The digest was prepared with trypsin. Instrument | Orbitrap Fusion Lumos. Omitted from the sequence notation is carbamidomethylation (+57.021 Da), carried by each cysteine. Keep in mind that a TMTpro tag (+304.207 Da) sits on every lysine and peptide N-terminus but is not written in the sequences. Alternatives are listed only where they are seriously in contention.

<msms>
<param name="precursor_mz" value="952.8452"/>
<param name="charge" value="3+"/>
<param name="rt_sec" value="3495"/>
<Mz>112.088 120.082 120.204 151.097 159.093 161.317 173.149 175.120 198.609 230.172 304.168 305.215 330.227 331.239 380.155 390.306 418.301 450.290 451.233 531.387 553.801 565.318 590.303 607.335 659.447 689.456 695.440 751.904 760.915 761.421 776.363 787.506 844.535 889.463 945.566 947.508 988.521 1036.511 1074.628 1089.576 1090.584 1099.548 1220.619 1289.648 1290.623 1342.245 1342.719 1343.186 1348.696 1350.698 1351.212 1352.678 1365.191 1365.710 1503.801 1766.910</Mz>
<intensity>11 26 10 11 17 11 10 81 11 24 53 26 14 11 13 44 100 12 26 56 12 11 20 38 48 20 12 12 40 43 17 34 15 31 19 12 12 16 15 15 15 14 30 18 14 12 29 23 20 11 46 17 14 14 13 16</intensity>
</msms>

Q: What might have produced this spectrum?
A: ILQQGTEFDTLAETVLADRFER [99%]

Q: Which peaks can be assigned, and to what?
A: 418.301 = b1; 175.120 = y1; 531.387 = b2; 304.168 = y4 2+; 659.447 = b3; 390.306 = a1; 761.421 = y13 2+ iso1; 760.915 = y13 2+; 607.335 = y4; 787.506 = b4; 889.463 = y7-NH3; 451.233 = y3; 120.082 = Imm-F; 305.215 = whole tag; 590.303 = y4-NH3; 945.566 = b6; 1289.648 = y11-NH3; 776.363 = y6-NH3; 1090.584 = y9-NH3 iso1; 844.535 = b5; 1089.576 = y9-NH3; 1074.628 = b7; 1099.548 = y19 2+; 1503.801 = y13-NH3; 553.801 = y9 2+; 751.904 = y13-H2O 2+; 988.521 = y8-NH3; 112.088 = Imm-R-NH3

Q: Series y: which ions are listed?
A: y1, y3, y4, y9, y13 and y19.

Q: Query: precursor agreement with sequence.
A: The calculated m/z comes out at 952.8403, for an error of +5.2 ppm.

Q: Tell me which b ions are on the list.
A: b1, b2, b3, b4, b5, b6 and b7.